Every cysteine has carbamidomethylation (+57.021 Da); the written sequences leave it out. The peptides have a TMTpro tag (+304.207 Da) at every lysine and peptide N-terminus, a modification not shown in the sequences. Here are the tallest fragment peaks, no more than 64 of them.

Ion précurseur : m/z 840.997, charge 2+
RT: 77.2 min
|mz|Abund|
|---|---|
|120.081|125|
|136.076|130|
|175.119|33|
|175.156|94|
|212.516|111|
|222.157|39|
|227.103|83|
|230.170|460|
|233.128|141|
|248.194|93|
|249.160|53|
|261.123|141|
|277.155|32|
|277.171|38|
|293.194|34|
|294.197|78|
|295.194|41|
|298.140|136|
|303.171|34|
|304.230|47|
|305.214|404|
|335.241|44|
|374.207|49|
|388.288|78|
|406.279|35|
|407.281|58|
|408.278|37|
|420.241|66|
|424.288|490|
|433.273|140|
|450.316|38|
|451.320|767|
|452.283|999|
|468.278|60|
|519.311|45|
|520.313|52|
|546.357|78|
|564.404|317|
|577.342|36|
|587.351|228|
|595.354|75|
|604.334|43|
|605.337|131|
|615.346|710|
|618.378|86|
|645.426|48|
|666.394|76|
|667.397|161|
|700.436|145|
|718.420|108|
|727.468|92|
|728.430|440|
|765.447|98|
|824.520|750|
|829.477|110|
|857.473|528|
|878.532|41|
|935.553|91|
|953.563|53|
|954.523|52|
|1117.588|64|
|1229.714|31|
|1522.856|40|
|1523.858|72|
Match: FYLEPYLK
Chance of being right: 0.99
Other contenders: nothing close
PTMs: only the fixed ones | Chemical formula: C71[13C]14H127N11[15N]4O19 | Calculated mass: 1679.9784 Da | Explained intensity: 71% | Residues the ladder does not order: none
Fragment assignments: 451.320 -> y1, 564.404 -> y2, 727.468 -> y3, 824.520 -> y4, 953.563 -> y5, 1229.714 -> y7, 452.283 -> b1, 615.346 -> b2, 728.430 -> b3, 857.473 -> b4, 954.523 -> b5, 1117.588 -> b6, 935.553 -> y5-H2O, 468.278 -> y5-H2O 2+, 424.288 -> a1, 587.351 -> a2, 700.436 -> a3, 829.477 -> a4, 227.103 -> EP internal, 233.128 -> PY-CO internal, 249.160 -> YL-CO internal, 261.123 -> PY internal, 277.155 -> YL internal, 374.207 -> PYL internal, 120.081 -> immonium F, 136.076 -> immonium Y, 305.214 -> tag ion

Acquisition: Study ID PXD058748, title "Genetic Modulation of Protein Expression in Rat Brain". Species: Rattus norvegicus. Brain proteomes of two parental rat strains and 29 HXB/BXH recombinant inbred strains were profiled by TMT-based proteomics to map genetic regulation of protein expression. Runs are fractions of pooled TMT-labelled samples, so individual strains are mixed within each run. Recorded for this sample: material: whole brain. Proteolysis: trypsin. The peptide ions were fragmented by HCD; the mass spectrometer was Orbitrap Fusion.